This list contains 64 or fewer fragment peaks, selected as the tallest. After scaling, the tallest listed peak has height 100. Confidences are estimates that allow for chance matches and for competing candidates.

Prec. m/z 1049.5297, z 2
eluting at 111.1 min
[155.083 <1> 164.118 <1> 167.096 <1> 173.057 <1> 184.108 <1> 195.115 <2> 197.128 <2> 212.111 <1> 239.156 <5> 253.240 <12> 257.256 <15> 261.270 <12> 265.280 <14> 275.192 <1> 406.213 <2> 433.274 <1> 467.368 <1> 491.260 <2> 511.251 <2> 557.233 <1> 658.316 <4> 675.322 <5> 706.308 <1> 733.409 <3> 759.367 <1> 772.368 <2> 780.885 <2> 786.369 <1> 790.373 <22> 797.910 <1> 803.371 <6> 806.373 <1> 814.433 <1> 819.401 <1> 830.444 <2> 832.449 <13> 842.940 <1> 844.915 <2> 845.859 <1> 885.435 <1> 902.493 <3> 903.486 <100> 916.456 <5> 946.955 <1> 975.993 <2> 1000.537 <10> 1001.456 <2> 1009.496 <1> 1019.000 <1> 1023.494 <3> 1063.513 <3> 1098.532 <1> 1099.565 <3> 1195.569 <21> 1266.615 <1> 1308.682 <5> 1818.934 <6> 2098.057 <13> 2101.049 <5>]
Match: (tmtpro)-QGQDVAPPPNPGDQIFN [probable, 90%]
Calculated mass: 2097.0452 Da; Mass error: -0.2 ppm; Bonds covered: 6 of 16; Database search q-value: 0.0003; Stretches of unproven order: G2-V5, P8-N10, P11-I15, F16-N17
Matched peaks: y7+ (790.373), y10+ +PPN (1098.532), y11+ +P (1195.569), y12+ +A (1266.615), b1+ +(tmtpro)-Q (433.274), b5+ (832.449), b6+ +A (903.486), b7+ +P (1000.537), b10+ +PPN (1308.682), b15+ (1818.934), y7-H2O+ (772.368), b5-H2O+ (814.433), precursor+ (2098.057), PG internal (155.083), GD internal (173.057), PP internal (195.115), PGDQI internal (511.251), PGDQIF internal (658.316)

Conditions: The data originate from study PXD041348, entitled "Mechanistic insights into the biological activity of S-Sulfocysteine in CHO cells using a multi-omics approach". This sample is of Cricetulus griseus origin. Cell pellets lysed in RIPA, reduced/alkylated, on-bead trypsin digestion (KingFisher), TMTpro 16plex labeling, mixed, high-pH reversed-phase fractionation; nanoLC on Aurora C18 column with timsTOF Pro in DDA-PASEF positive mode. The sample: run type: fraction series; strain: CHO-K1 GS; material: cells; extract: tryptic peptides, high pH reversed-phase fraction; fraction: fraction 2. Protease used: trypsin. MS/MS acquired on timsTOF Pro.